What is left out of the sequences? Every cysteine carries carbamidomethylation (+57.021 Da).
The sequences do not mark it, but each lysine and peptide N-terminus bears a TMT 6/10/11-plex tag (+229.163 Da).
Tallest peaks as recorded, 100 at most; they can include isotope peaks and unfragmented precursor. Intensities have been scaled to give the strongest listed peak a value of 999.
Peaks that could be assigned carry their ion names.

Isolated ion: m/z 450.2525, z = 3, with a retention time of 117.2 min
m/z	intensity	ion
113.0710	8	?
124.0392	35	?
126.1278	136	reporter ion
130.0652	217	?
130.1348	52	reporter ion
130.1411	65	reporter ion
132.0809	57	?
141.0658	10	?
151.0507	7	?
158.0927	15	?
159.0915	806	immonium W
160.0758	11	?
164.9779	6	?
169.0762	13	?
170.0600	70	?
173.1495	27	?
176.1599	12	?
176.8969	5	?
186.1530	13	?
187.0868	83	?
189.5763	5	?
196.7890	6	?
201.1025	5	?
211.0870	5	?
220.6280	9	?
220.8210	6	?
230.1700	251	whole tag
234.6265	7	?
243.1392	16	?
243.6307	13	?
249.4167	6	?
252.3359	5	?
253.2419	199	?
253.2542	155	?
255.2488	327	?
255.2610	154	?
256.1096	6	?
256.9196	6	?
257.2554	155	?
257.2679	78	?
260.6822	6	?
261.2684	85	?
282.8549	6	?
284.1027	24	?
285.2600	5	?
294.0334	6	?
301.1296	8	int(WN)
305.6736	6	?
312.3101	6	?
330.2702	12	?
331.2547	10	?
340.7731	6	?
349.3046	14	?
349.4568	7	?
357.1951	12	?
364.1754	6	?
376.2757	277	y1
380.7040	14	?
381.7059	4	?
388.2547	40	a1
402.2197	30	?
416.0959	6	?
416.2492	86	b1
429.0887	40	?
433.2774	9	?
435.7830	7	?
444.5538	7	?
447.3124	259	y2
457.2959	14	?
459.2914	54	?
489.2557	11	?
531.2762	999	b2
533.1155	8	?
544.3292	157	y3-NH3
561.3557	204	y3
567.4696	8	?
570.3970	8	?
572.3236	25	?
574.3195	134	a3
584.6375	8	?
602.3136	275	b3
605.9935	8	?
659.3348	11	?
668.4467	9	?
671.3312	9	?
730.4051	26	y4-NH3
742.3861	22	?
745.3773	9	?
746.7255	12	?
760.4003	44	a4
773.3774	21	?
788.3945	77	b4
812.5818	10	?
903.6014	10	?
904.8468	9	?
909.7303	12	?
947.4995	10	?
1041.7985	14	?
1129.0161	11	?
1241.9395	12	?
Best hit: WDAWNAK
Confidence: 99%
Competing matches: n/a
Mass error: +1.2 ppm | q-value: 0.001 | Protein's organism: Cyprinodon variegatus | Precursor neutral mass: 1347.736 Da | Stretches of unproven order: none

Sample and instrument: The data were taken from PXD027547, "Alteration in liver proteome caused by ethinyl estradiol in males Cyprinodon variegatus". Organism(s): Cyprinodon variegatus. Sample details: run type: fraction series; material: liver; sex: male; TMT mix: 5 ethinyl estradiol 100 ng/L pools and 5 solvent control (DMSO) pools; time: 7 days exposure. The proteins underwent trypsin digestion. The peptides were measured on LTQ Orbitrap Elite.